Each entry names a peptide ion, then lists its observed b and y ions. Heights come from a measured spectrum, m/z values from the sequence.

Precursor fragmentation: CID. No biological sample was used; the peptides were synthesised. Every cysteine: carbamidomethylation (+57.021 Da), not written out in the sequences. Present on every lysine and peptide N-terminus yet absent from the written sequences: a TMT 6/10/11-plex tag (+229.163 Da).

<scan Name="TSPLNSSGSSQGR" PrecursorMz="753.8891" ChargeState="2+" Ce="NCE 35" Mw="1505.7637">
<mz_values>232.140 331.218 360.199 383.178 418.250 440.199 447.231 496.741 515.303 534.263 545.268 588.784 591.284 628.387 678.317 742.430 765.349 829.462 879.391 916.494 973.515 992.476 1060.547 1089.528 1147.579 1176.560 1275.638 1332.659</mz_values>
<intensity_values>10 280 40 10 470 10 50 20 20 60 20 40 120 250 160 180 170 140 230 140 130 90 130 1000 130 470 80 170</intensity_values>
<assignment>"y2" "b1" "y3" "y8++" "b2" "y9++" "y4" "y10++" "b3" "y5" "y11++" "y12++" "y6" "b4" "y7" "b5" "y8" "b6" "y9" "b7" "b8" "y10" "b9" "y11" "b10" "y12" "b11" "b12"</assignment>
</scan>

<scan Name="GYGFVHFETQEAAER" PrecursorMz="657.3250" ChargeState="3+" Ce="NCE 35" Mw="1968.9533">
<mz_values>287.192 304.162 375.199 445.740 446.236 450.255 507.276 519.274 540.751 575.278 583.795 609.281 634.319 698.348 703.337 753.413 760.860 762.870 798.388 804.385 833.907 890.472 898.428 933.427 1037.541 1080.496 1166.583 1217.555</mz_values>
<intensity_values>20 10 40 580 430 10 110 160 10 130 290 400 110 100 140 1000 10 210 130 400 70 130 60 440 10 460 20 40</intensity_values>
<assignment>"b1" "y2" "y3" "b6++" "y4" "b2" "b3" "b7++" "y9++" "y5" "b8++" "y10++" "b9++" "b10++" "y6" "b5" "y13++" "b11++" "b12++" "y7" "b13++" "b6" "b14++" "y8" "b7" "y9" "b8" "y10"</assignment>
</scan>

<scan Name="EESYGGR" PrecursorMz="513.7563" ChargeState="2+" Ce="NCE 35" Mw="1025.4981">
<mz_values>175.119 232.140 289.162 359.213 452.225 488.255 539.257 575.287 668.300 738.351 795.372 852.394</mz_values>
<intensity_values>250 45 57 489 239 1000 886 636 636 750 784 977</intensity_values>
<assignment>"y1" "y2" "y3" "b1" "y4" "b2" "y5" "b3" "y6" "b4" "b5" "b6"</assignment>
</scan>

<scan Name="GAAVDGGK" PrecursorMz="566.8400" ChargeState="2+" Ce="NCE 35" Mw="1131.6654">
<mz_values>287.192 358.229 376.276 429.266 433.297 490.319 528.334 605.346 643.361 700.383 704.414 757.404 775.451 846.488</mz_values>
<intensity_values>60 100 80 180 50 1000 210 220 910 30 120 40 160 60</intensity_values>
<assignment>"b1" "b2" "y1" "b3" "y2" "y3" "b4" "y4" "b5" "b6" "y5" "b7" "y6" "y7"</assignment>
</scan>

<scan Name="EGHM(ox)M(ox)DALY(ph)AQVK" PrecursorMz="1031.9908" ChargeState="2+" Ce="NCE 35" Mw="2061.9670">
<mz_values>359.213 376.276 416.234 475.344 517.218 553.293 603.403 674.440 682.330 695.275 700.329 730.793 755.848 794.822 824.377 844.357 847.364 852.888 917.469 962.391 1101.591 1146.512 1216.618 1363.653 1389.542 1460.579 1510.688 1588.637 1647.747 1687.706 1704.769</mz_values>
<intensity_values>160 450 50 150 20 90 110 140 20 30 80 30 40 20 20 60 50 80 220 740 1000 110 80 50 50 100 80 40 20 220 60</intensity_values>
<assignment>"b1" "y1" "b2" "y2" "b7++" "b3" "y3" "y4" "y9++" "b9++" "b4" "b10++" "y10++" "b11++" "y11++" "b12++" "b5" "y12++" "y5" "b6" "y7" "b8" "y8" "y9" "b9" "b10" "y10" "b11" "y11" "b12" "y12"</assignment>
</scan>

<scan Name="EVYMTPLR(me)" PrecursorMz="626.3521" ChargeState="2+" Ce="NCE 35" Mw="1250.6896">
<mz_values>189.135 302.219 359.213 399.271 458.281 500.319 621.345 631.360 752.385 794.423 853.433 893.491 950.485 1063.570</mz_values>
<intensity_values>170 10 660 130 580 130 70 90 510 680 1000 700 50 650</intensity_values>
<assignment>"y1" "y2" "b1" "y3" "b2" "y4" "b3" "y5" "b4" "y6" "b5" "y7" "b6" "b7"</assignment>
</scan>

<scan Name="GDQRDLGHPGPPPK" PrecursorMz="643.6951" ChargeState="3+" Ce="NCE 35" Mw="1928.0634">
<mz_values>237.168 285.694 287.192 334.221 343.693 362.731 376.276 401.206 402.219 411.258 457.748 473.328 479.787 486.259 508.298 530.277 554.788 564.840 570.381 603.315 622.353 631.826 667.434 680.352 686.378 700.404 724.456 728.878 764.433 777.405 801.405 821.508 914.489 958.567 971.511 1015.589 1108.570 1128.673 1262.644</mz_values>
<intensity_values>60 290 60 550 30 40 330 260 720 360 50 640 40 110 40 80 810 230 580 210 550 370 550 120 70 30 240 50 1000 40 180 690 20 30 100 20 560 120 50</intensity_values>
<assignment>"y2++" "y3++" "b1" "y4++" "b4++" "y5++" "y1" "b5++" "b2" "y6++" "b6++" "y2" "y7++" "b7++" "y8++" "b3" "b8++" "y9++" "y3" "b9++" "y10++" "b10++" "y4" "b11++" "b4" "y11++" "y5" "b12++" "y12++" "b13++" "b5" "y6" "b6" "y7" "b7" "y8" "b8" "y9" "b10"</assignment>
</scan>

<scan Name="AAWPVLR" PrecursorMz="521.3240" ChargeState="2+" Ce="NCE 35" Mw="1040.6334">
<mz_values>175.119 242.666 288.203 301.207 371.224 372.244 484.324 558.324 655.377 670.404 741.441 754.445 867.529</mz_values>
<intensity_values>300 30 40 240 30 350 270 830 80 260 420 1000 540</intensity_values>
<assignment>"y1" "y4++" "y2" "b1" "y6++" "b2" "y4" "b3" "b4" "y5" "y6" "b5" "b6"</assignment>
</scan>

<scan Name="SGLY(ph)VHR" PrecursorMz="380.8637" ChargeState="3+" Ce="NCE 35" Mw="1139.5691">
<mz_values>156.593 175.119 206.127 312.178 317.202 327.642 374.224 384.184 411.246 412.694 483.736 487.308 654.276 730.337 829.406</mz_values>
<intensity_values>130 430 310 890 20 890 670 10 660 160 380 1000 560 260 40</intensity_values>
<assignment>"y2++" "y1" "y3++" "y2" "b1" "y4++" "b2" "y5++" "y3" "y6++" "b6++" "b3" "y4" "b4" "b5"</assignment>
</scan>

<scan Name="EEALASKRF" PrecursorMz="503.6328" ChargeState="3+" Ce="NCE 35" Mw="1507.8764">
<mz_values>359.213 419.261 475.803 488.255 511.321 559.292 575.843 594.355 672.377 679.445 743.414</mz_values>
<intensity_values>222 222 111 889 667 1000 889 889 778 222 222</intensity_values>
<assignment>"b1" "y5++" "y6++" "b2" "y7++" "b3" "y8++" "b7++" "b4" "y3" "b5"</assignment>
</scan>

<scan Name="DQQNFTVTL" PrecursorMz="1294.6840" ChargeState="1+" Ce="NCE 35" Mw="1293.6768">
<mz_values>473.256 601.314 715.357 862.426 950.494 963.473 1062.542 1163.589</mz_values>
<intensity_values>70 180 440 630 20 840 1000 510</intensity_values>
<assignment>"b2" "b3" "b4" "b5" "y8" "b6" "b7" "b8"</assignment>
</scan>

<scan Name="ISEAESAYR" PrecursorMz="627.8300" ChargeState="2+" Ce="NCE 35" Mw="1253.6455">
<mz_values>338.182 343.254 409.219 430.286 496.251 559.329 630.366 696.331 759.409 825.374 846.441 912.406 917.478 1080.541</mz_values>
<intensity_values>40 330 50 120 1000 500 40 430 880 110 220 800 500 310</intensity_values>
<assignment>"y2" "b1" "y3" "b2" "y4" "b3" "b4" "y6" "b5" "y7" "b6" "y8" "b7" "b8"</assignment>
</scan>